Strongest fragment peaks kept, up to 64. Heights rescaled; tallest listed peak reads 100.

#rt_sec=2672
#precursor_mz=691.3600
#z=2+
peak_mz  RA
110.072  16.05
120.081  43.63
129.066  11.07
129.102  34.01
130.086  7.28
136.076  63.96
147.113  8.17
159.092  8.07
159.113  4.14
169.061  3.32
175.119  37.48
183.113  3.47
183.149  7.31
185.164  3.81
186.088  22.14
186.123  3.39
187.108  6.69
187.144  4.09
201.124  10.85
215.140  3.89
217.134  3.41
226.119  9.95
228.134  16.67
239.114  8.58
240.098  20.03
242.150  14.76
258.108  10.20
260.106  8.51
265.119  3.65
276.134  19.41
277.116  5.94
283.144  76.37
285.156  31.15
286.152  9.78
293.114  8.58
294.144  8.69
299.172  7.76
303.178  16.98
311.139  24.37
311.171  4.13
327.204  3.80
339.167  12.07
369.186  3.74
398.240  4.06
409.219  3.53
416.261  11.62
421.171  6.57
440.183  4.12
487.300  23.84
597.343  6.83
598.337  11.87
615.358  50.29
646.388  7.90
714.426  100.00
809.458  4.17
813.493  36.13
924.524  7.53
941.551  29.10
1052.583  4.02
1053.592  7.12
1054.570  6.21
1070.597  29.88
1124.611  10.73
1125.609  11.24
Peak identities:
- 120.081: Imm-F
- 136.076: Imm-Y
- 175.119: y1
- 228.134: int. QV
- 240.098: int. EQ-H2O
- 242.150: int. IQ
- 258.108: int. EQ
- 265.119: int. YE-CO
- 283.144: a2
- 286.152: y2-NH3
- 293.114: int. YE
- 299.172: int. VQA
- 303.178: y2
- 311.139: b2
- 327.204: int. QVV
- 398.240: int. VVQA
- 416.261: y3
- 421.171: int. YEQ
- 440.183: b3
- 487.300: y4
- 598.337: y5-NH3
- 615.358: y5
- 714.426: y6
- 813.493: y7
- 924.524: y8-NH3
- 941.551: y8
- 1052.583: y9-H2O
- 1053.592: y9-H2O isotope
- 1070.597: y9
ID: FYEQVVQAIQR at M+1
P(correct): 0.90
PTMs: none | Taxon: Homo sapiens | Measured neutral mass: 1380.705 Da (M+1 peak)

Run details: Species sampled: Homo sapiens. Digestion was done with trypsin. Spectra were acquired by HCD fragmentation.